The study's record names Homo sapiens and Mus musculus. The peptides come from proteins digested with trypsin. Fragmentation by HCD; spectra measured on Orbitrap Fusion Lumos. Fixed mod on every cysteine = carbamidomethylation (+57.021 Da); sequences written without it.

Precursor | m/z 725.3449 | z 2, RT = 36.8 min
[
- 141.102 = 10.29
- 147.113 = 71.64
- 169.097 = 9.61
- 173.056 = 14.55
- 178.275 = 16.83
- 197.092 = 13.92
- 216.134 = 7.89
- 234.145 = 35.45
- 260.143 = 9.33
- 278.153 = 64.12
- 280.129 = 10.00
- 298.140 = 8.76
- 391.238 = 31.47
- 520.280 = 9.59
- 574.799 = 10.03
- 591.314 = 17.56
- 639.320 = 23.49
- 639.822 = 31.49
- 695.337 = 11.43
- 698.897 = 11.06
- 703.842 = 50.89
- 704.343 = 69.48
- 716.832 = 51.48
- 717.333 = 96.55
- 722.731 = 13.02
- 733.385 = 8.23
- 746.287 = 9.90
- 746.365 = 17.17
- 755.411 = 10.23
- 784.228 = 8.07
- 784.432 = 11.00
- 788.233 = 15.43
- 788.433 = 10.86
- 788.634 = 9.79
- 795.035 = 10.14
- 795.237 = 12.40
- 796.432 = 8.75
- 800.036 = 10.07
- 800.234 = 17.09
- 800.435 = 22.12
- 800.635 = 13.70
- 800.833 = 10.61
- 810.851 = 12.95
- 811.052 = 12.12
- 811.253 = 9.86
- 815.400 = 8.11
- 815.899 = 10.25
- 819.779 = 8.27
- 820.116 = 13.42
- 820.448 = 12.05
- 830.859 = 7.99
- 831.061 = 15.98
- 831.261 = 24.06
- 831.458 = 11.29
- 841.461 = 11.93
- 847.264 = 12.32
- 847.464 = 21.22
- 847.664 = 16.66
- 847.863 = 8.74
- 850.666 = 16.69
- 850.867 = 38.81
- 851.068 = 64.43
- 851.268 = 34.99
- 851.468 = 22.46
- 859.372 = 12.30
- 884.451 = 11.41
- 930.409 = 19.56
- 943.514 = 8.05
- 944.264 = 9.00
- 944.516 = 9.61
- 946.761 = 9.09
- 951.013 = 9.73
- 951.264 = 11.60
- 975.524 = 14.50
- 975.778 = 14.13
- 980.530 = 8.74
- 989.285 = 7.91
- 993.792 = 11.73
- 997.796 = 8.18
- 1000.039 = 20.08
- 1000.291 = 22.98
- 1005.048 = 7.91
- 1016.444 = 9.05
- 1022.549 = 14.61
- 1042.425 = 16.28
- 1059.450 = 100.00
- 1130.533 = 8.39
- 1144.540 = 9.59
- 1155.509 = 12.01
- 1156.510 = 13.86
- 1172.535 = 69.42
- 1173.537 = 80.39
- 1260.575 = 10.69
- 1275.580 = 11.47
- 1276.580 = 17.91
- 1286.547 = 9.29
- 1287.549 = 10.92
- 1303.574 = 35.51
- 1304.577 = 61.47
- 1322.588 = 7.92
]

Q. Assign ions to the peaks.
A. {"y1 +K": 147.113, "y2 +M": 278.153, "y3 +L": 391.238, "y4 +E": 520.280, "y5 +A": 591.314, "y9++": 574.799, "y10++ +E": 639.320, "b1 +(carb)-E": 173.056, "b5": 746.287, "b6 +I": 859.372, "b7 +A": 930.409, "b8 +E": 1059.450, "b9 +L": 1172.535, "b10 +M": 1303.574, "y2-H2O": 260.143, "b8-NH3": 1042.425, "b9-NH3": 1155.509, "b10-NH3": 1286.547, "a9": 1144.540, "a10": 1275.580, "precursor-NH3++": 716.832, "y10++ iso1": 639.822, "b9-NH3 iso1": 1156.510, "b9 iso1": 1173.537, "a10 iso1": 1276.580, "b10-NH3 iso1": 1287.549}

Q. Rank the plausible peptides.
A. (carb)-EECQRIAELMK, good

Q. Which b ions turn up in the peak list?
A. b1, b5, b6, b7, b8, b9 and b10.

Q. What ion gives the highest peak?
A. m/z 1059.450 = b8; the first 8 residues (EECQRIAE), charge 1+.

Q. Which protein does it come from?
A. mRNA-decapping enzyme 1B (DCP1B, Q8IZD4, Homo sapiens), residues 118 to 128.

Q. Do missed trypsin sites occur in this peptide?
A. 1 missed: after R5.